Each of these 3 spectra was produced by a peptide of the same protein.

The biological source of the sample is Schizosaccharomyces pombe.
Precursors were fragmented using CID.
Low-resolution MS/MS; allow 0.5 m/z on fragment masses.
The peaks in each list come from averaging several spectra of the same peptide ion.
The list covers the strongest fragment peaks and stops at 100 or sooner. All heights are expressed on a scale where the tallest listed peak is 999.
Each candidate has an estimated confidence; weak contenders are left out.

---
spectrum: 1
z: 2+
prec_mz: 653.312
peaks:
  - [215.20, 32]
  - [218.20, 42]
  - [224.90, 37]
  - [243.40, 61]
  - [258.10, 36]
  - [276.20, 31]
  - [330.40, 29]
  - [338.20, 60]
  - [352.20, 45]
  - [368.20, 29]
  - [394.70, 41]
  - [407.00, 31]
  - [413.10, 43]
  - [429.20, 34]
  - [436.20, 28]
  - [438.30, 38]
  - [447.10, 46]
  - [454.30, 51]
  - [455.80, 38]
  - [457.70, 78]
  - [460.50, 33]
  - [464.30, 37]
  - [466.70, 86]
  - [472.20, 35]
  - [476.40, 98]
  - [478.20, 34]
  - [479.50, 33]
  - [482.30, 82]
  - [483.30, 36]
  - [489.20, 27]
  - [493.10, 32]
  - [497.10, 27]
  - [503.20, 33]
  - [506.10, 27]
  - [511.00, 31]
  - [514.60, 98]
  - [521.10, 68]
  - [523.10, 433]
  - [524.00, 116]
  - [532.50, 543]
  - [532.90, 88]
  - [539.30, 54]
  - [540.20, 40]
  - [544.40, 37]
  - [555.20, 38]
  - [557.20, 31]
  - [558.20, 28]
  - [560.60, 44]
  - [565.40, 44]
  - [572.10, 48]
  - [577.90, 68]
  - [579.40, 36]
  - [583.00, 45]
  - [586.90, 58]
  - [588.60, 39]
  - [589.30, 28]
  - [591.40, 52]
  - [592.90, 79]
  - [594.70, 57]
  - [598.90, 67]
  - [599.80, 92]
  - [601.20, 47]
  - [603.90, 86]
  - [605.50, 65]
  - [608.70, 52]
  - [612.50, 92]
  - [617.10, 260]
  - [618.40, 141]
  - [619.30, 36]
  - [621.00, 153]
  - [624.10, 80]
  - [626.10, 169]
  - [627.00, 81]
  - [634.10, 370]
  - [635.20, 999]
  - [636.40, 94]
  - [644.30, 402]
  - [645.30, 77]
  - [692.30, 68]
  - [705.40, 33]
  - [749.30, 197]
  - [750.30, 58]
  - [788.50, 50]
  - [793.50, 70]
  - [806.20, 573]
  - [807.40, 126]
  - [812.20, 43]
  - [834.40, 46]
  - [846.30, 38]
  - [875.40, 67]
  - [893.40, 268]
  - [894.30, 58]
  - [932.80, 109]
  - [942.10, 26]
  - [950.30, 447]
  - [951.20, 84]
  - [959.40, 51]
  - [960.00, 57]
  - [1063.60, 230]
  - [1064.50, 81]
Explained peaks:
- 218.20: y2 +AK
- 476.40: y4 +EE
- 692.30: y6 +SE
- 749.30: y7 +G
- 806.20: y8 +G
- 893.40: y9 +S
- 950.30: y10 +G
- 1063.60: y11 +L
- 532.50: y11^2+
- 413.10: b4
- 557.20: b6 +SG
- 959.40: b10
- 875.40: y9-H2O
- 466.70: y10-H2O^2+
- 338.20: b3-H2O
- 482.30: b5-H2O
- 539.30: b6-H2O
- 215.20: a2
- 472.20: a5
- 644.30: precursor-H2O^2+
- 483.30: b5-H2O isotope
- 750.30: y7 isotope
- 894.30: y9 isotope
- 951.20: y10 isotope
- 1064.50: y11 isotope
First choice: EILGSGGSEEEAK - 99%

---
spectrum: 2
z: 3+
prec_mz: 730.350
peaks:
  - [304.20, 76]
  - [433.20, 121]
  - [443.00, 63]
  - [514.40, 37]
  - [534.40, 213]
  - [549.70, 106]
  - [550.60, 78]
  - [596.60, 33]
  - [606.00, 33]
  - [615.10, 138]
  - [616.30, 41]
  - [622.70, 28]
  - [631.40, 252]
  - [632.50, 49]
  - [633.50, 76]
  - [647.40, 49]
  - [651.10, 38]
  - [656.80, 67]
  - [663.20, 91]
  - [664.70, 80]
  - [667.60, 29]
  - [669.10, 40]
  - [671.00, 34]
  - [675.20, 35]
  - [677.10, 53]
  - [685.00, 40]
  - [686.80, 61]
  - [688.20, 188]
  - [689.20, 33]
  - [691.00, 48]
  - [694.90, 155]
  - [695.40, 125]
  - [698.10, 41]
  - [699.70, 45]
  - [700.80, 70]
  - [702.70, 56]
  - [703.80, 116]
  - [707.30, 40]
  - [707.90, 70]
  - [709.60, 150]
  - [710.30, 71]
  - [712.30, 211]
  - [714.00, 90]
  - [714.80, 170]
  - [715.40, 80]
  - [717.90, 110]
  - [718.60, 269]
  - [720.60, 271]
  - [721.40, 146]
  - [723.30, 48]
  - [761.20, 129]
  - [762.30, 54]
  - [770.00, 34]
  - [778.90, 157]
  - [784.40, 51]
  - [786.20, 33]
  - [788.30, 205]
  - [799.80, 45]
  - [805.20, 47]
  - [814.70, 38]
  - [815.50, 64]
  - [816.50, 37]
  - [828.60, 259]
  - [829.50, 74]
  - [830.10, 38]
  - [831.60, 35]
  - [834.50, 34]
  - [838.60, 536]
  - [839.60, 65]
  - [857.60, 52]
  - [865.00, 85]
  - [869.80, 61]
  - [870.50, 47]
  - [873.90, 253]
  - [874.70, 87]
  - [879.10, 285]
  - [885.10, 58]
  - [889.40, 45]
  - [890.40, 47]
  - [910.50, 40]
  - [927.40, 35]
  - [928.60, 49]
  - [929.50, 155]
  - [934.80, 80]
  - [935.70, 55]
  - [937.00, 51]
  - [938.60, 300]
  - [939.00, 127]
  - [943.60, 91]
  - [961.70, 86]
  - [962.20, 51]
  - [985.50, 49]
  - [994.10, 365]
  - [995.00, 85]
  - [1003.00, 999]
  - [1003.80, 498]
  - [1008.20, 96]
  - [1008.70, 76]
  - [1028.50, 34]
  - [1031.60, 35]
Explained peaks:
- 433.20: y3 +EER
- 761.20: y6 +QVT
- 890.40: y7 +E
- 549.70: y9^2+ +HA
- 631.40: y10^2+ +Y
- 688.20: y11^2+ +L
- 838.60: y14^2+ +TEA
- 873.90: y15^2+ +A
- 938.60: y16^2+ +E
- 1003.00: y17^2+ +E
- 443.00: b4
- 828.60: b15^2+
- 879.10: b16^2+ +T
- 943.60: b17^2+ +E
- 1008.20: b18^2+ +E
- 994.10: y17-H2O^2+
- 778.90: b14^2+ or y13-H2O^2+
- 762.30: y6 isotope
First choice: AIEEATEALYHAEQVTEER - 99%

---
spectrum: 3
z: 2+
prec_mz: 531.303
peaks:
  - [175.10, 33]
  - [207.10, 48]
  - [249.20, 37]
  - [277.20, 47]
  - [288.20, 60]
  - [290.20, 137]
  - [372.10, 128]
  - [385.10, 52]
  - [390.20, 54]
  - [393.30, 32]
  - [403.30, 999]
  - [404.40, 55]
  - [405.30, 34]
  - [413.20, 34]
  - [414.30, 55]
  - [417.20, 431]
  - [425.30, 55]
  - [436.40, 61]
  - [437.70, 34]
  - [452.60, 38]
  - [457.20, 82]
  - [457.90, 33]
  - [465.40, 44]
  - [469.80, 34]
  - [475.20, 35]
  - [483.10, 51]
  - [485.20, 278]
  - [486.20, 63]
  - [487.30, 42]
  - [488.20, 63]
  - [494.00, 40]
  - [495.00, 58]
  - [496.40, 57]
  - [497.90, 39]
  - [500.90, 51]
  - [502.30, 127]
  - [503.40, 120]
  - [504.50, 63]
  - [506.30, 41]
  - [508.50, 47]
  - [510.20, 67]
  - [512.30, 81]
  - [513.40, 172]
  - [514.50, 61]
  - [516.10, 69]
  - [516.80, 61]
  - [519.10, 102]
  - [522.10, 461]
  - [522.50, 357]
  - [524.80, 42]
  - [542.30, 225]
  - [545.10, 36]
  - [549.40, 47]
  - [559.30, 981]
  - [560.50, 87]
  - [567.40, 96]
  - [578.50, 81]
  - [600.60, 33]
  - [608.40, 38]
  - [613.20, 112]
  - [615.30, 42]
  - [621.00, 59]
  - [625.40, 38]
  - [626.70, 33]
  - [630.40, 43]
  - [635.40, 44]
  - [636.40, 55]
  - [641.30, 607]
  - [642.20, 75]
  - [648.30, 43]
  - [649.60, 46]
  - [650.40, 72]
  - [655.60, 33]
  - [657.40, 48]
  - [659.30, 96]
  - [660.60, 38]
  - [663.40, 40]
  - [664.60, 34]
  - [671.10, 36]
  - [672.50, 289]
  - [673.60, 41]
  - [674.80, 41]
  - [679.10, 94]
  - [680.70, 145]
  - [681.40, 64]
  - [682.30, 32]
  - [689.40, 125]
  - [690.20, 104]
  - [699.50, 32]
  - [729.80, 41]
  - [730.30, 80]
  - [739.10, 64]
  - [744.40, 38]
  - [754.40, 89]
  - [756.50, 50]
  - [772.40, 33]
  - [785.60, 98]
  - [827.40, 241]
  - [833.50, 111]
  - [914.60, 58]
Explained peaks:
- 175.10: y1 +R
- 290.20: y2 +D
- 403.30: y3 +I
- 502.30: y4 +V
- 559.30: y5 +G
- 672.50: y6 +L
- 785.60: y7 +L
- 277.20: b2 +EF
- 390.20: b3 +L
- 659.30: b6 +LGV
- 914.60: y8-H2O
- 372.10: b3-H2O
- 641.30: b6-H2O
- 754.40: b7-H2O
- 249.20: a2
- 485.20: b4-H2O or y4-NH3
- 542.30: b5-H2O or y5-NH3
- 522.10: precursor-H2O^2+
- 404.40: y3 isotope
- 642.20: b6-H2O isotope
- 673.60: y6 isotope
First choice: EFLLGVIDR - 99%

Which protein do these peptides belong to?
Uncharacterized protein C11E3.14 (SPAC11E3.14, O13693).

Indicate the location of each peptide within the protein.
AIEEATEALYHAEQVTEER (83-101), EILGSGGSEEEAK (379-391), EFLLGVIDR (490-498).

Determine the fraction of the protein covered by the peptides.
41 out of 588 residues (7%).